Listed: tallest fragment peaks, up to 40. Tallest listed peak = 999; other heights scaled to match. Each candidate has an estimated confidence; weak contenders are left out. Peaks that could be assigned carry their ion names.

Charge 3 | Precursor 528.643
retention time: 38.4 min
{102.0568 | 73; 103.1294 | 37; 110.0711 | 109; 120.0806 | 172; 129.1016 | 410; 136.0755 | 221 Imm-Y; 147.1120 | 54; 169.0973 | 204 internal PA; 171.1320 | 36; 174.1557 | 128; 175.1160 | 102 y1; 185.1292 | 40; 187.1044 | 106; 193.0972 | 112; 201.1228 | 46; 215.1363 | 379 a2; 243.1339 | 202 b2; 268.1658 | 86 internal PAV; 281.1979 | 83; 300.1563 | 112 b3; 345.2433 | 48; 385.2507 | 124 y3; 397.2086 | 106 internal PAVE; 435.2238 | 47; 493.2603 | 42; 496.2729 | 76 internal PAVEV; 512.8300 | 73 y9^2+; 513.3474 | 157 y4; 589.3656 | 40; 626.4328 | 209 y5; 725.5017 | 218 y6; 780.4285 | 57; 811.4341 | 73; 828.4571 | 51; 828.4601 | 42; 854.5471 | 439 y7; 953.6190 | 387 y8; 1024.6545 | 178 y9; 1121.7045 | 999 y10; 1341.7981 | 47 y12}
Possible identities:
1. LEGYPAVEVIKPLR - confident
Mods: none; Backbone bonds with an ion: 11 of 13; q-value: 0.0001; Neutral mass: 1582.907 Da; Stretches of unproven order: L1-E2, P12-L13

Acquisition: Protein digestion was performed with trypsin.